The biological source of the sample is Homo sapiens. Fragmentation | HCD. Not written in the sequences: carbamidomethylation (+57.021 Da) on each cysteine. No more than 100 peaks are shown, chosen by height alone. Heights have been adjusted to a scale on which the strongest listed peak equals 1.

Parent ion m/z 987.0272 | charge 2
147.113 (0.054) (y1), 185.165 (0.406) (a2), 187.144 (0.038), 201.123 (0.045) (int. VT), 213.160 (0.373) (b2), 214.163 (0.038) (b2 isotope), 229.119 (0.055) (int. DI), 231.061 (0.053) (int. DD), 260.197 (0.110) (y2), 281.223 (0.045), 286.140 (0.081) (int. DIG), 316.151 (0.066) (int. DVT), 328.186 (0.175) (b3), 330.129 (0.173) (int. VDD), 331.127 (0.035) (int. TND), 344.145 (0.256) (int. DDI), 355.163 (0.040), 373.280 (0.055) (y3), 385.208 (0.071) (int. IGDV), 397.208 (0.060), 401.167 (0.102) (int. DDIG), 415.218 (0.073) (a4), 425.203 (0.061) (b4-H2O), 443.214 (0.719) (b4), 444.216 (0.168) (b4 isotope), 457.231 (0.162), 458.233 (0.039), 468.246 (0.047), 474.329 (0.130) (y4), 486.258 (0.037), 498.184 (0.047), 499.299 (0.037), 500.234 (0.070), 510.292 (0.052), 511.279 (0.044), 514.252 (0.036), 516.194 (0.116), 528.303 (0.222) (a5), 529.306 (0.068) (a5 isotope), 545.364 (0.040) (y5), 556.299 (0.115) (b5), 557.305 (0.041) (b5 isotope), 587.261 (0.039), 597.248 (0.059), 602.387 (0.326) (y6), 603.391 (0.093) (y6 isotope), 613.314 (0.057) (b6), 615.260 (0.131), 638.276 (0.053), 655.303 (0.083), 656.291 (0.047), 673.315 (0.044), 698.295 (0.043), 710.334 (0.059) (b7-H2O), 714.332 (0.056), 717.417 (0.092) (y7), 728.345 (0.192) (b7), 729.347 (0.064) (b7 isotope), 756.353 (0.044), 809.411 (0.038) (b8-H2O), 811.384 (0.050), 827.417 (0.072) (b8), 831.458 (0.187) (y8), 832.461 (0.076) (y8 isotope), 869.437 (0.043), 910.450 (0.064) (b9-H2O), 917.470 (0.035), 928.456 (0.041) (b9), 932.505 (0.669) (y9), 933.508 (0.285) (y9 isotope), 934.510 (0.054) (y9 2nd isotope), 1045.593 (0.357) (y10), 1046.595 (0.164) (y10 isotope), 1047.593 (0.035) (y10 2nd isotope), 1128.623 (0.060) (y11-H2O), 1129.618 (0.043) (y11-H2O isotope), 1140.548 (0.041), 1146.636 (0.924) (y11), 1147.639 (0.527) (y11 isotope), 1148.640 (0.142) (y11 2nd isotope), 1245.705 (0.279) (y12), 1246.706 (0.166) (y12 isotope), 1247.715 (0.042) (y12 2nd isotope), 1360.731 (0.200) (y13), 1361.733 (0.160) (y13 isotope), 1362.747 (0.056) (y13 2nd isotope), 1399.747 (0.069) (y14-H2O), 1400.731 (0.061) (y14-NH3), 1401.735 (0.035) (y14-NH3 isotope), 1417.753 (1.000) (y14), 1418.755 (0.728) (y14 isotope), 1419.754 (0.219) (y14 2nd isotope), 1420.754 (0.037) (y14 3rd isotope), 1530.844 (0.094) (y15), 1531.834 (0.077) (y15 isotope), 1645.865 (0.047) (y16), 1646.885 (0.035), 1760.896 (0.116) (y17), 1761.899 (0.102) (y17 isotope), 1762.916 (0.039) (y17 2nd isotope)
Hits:
1. LVDDIGDVTITNDGATILK [99%]
PTMs: none
Calculated monoisotopic mass: 1972.0365 Da
Intensity explained: 88%